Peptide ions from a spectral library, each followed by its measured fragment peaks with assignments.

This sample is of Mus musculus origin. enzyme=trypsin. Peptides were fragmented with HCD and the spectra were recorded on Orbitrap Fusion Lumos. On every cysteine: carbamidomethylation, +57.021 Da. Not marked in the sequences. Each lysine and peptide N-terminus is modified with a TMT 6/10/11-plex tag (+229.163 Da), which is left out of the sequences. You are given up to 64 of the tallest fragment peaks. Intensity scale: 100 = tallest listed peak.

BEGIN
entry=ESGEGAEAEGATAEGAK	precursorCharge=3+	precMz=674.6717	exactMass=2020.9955
Product m/z	INTENSITY	ion
102.055	5	E immonium
145.097	6	internal AT-CO
155.081	5	internal AT-H2O
173.092	12	internal AT
175.119	7
178.308	6
187.071	7	internal GE
201.087	24	internal AE
212.103	12	internal GAT-H2O
218.150	4
226.118	4
230.113	8	internal GAT
230.170	43	whole tag
240.097	5	internal EGA-H2O
246.156	4
255.145	5
258.108	21	internal EGA
284.124	5
301.207	7
323.135	8
341.145	6
345.168	10
359.213	11	b(1)
376.275	50	y(1)
380.687	26
412.183	6
414.291	5
436.204	8
445.208	22
446.244	7	b(2)
447.312	24	y(2)
471.721	7
480.727	13
503.266	10	b(3)
504.334	100	y(3)
515.330	17
573.759	4
615.366	14	y(4)-H2O
632.308	35	b(4)
633.376	66	y(4)
689.330	70	b(5)
701.402	7
704.413	42	y(5)
732.372	16	a(6)
742.356	7	b(6)-H2O
760.366	80	b(6)
795.418	5
805.461	25	y(6)
861.414	16	a(7)
871.396	6	b(7)-H2O
889.409	90	b(7)
915.508	5	y(8)-H2O
918.437	11
928.428	8
932.452	5	a(8)
933.519	10	y(8)
942.435	7	b(8)-H2O
960.447	48	b(8)
1061.496	5	a(9)
1089.489	27	b(9)
1146.508	18	b(10)
1189.551	5	a(11)
1192.654	7
1217.544	4	b(11)
END
ID confidence: 99%

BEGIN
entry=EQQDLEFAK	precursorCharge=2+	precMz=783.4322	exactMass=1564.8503
Product m/z	INTENSITY	ion
175.119	6
175.156	5
178.304	4
178.310	14
186.153	4
188.159	7
230.170	100	whole tag
244.129	4
248.180	7
259.197	4
287.191	8
331.218	14	a(1)
355.124	5
359.212	28	b(1)
376.275	34	y(1)
397.170	3
447.312	14	y(2)
455.317	5
459.276	5	a(2)
471.277	5
473.329	9
475.344	8
487.271	15	b(2)
504.298	4
540.229	5
555.334	4
587.333	4	a(3)
594.381	18	y(3)
604.386	4
606.346	8
615.329	8	b(3)
634.340	7
662.311	5
675.424	6
683.465	13
691.361	10
719.388	6
723.423	11	y(4)
730.356	51	b(4)
751.395	4
762.456	5
774.441	7
774.923	6	parent-NH3^2
776.449	4
804.447	6
815.445	4	a(5)
836.507	21	y(5)
843.437	11	b(5)
891.478	6
932.564	9
944.492	8	a(6)
951.535	8	y(6)
962.514	4
972.481	28	b(6)
1063.563	4
1091.557	16
1119.555	15	b(7)
1190.617	9	y(8)-NH3
1207.651	6	y(8)
1279.712	4
1391.713	6
1407.761	6
1408.734	19
1410.761	13
END
ID confidence: 99%